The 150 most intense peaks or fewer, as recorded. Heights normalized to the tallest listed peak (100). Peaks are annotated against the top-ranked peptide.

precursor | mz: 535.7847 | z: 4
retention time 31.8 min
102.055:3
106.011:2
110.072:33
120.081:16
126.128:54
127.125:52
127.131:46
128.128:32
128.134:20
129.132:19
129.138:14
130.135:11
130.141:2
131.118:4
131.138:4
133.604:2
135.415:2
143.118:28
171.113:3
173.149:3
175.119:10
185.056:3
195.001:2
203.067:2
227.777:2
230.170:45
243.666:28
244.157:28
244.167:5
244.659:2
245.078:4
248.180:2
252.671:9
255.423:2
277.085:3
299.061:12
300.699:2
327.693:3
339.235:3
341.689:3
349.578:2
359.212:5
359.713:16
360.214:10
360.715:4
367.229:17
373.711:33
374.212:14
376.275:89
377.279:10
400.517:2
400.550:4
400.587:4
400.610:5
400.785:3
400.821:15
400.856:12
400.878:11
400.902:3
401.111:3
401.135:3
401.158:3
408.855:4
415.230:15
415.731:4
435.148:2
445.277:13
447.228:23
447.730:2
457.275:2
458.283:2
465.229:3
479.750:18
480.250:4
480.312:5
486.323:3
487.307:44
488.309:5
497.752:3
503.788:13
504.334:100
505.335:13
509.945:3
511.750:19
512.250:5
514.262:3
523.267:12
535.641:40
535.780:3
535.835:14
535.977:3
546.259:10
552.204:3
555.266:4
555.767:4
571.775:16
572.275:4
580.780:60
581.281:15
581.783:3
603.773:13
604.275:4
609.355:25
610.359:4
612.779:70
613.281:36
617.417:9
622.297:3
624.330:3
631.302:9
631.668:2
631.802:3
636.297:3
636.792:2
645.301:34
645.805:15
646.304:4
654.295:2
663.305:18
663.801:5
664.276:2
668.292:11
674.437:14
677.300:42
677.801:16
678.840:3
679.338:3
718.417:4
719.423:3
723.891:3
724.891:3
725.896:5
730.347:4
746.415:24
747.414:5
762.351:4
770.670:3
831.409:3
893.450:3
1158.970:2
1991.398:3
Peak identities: 376.275 y1, 504.334 y2, 252.671 y2^2, 617.417 y3, 674.437 y4, 367.229 b1, 480.312 b2, 609.355 b3, 746.415 b4, 373.711 b4^2, 893.450 b5, 447.228 b5^2, 511.750 b6^2, 555.266 b7^2, 612.779 b8^2, 408.855 b8^3, 677.300 b9^2, 762.351 b11^2, 486.323 y2-18, 487.307 y2-17, 244.157 y2-17^2, 300.699 y3-17^2, 603.773 b8-18^2, 668.292 b9-18^2, 339.235 a1, 718.417 a4, 535.780 parent^4, 143.118 int. LG-28, 171.113 int. LG, 185.056 int. SD-18, 203.067 int. SD, 245.078 int. DE, 277.085 int. M(+15.99)E, 102.055 E immonium, 110.072 H immonium, 230.170 whole tag, 126.128 tag reporter, 127.125 tag reporter, 127.131 tag reporter, 128.128 tag reporter, 128.134 tag reporter, 129.132 tag reporter, 129.138 tag reporter, 130.135 tag reporter, 130.141 tag reporter, 131.138 tag reporter, 244.659 y2-17^2 isotope, 374.212 b4^2 isotope, 377.279 y1 isotope, 447.730 b5^2 isotope, 488.309 y2-17 isotope, 505.335 y2 isotope, 512.250 b6^2 isotope, 555.767 b7^2 isotope, 604.275 b8-18^2 isotope, 610.359 b3 isotope, 613.281 b8^2 isotope, 677.801 b9^2 isotope, 719.423 a4 isotope, 747.414 b4 isotope
Matches: {"(+229.16)-HIEHM(+15.99)ESDELGLQK(+229.16)": "99%"}
Modifications: a TMT 6/10/11-plex tag on the N-terminus, oxidation on M5 and a TMT 6/10/11-plex tag on K14 | Precursor mass error: +2.8 ppm | Intensity explained: 65% | Backbone bonds with an ion: 13 of 13 | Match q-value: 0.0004 | Precursor neutral mass: 2139.110 Da

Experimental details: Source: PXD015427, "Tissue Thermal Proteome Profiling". The analysed material came from Rattus norvegicus. Thermal proteome profiling is applied to tissues from animals dosed with the histone deacetylase inhibitor panobinostat, and to whole blood, to map proteome-wide thermal stability and organ-specific target and off-target engagement. Samples heated across a temperature range are multiplexed with TMT10 labels, so each run holds several temperature points. Proteins were cut into peptides with trypsin. Recorded with HCD fragmentation (instrument: Q Exactive).